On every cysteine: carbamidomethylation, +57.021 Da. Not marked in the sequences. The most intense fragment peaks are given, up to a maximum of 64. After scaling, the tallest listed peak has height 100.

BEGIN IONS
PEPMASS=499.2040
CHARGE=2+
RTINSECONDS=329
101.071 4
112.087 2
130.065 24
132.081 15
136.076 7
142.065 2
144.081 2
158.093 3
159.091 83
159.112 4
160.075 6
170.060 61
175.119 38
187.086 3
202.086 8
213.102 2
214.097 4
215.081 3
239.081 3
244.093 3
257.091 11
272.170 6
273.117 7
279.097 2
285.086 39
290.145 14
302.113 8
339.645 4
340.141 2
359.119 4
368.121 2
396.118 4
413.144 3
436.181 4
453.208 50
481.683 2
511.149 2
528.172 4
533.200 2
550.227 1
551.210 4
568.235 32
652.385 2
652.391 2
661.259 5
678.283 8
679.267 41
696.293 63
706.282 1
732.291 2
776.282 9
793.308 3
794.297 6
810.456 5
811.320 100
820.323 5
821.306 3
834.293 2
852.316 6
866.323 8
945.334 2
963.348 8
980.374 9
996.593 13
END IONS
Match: WDQDYDR
Conf.: 0.99
Modifications: none; Molecular formula: C43H56N12O16; Mass error: -0.3 ppm; Intensity explained: 64%; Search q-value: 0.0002; Precursor neutral mass: 996.393 Da
Matched peaks: 101.07 is imm Q; 112.09 is imm R-NH3; 136.08 is imm Y; 158.09 is y1-NH3; 159.09 is imm W; 175.12 is y1; 244.09 is internal DQ; 273.12 is y2-NH3; 279.10 is internal DY; 290.15 is y2; 302.11 is b2; 339.65 is y5-H2O++; 340.14 is y5-NH3++; 359.12 is internal DQD; 413.14 is b3-NH3; 436.18 is y3-NH3; 453.21 is y3; 528.17 is b4-NH3; 550.23 is y4-H2O; 551.21 is y4-NH3; 568.24 is y4; 678.28 is y5-H2O; 679.27 is y5-NH3; 696.29 is y5; 793.31 is y6-H2O; 794.30 is y6-NH3; 811.32 is y6

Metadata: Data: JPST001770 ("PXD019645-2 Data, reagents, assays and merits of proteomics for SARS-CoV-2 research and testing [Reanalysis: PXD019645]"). The proteins were cleaved with trypsin. The mass spectrometer was Orbitrap Fusion Lumos.